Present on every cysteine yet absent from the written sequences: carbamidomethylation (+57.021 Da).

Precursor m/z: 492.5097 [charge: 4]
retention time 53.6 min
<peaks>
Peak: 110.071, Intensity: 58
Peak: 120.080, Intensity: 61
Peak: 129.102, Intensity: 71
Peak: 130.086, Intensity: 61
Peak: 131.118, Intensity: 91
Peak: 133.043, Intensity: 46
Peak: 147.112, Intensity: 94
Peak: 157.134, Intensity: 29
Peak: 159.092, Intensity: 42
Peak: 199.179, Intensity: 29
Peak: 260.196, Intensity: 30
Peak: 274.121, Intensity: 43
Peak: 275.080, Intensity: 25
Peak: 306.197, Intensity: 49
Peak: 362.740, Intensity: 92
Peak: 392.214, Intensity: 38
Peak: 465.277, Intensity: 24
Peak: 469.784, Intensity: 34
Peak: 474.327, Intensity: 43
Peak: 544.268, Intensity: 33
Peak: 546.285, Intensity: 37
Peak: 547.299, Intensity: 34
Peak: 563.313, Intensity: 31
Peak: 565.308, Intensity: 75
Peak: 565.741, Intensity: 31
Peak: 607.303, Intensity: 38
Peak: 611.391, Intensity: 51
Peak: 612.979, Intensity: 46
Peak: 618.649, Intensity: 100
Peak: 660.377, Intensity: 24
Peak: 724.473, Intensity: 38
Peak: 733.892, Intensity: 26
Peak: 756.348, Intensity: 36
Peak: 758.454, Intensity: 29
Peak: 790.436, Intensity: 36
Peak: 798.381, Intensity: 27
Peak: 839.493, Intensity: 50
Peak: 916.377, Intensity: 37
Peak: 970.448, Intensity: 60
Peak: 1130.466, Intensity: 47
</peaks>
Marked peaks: 618.649: y15+++ | 147.112: y1 | 362.740: y6++ | 565.308: y14+++ | 129.102: y1-H2O | 130.086: y1-NH3 | 110.071: immonium H | 611.391: y5 | 839.493: y7 | 306.197: y5++ | 133.043: immonium C(cam) | 274.121: b2 | 474.327: y4 | 724.473: y6 | 790.436: y13++ | 469.784: y8++ | 544.268: internal CNLR | 260.196: y2 | 733.892: y12++ | 275.080: internal CN
Best match: LCNLRPCDVDIHTLIK
Match confidence: 0.99
Chemical formula: C84H143N25O25S2; Theoretical neutral mass: 1966.0128 Da; Precursor error: -1.6 ppm; Bonds covered: 11 of 15; Protein: CCN family member 4 (CCN4, O95388); Position in protein: 253-268; Organism: Homo sapiens; Order not shown by the fragments: R5-D8, T13-L14

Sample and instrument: The sample is from Homo sapiens. Recorded for this sample: material: colon biopsy tissue; clinical group: severe ulcerative colitis; treatment: none (no infliximab history). Enzyme: trypsin. The spectra come from Orbitrap Exploris 480, and fragmentation was by HCD.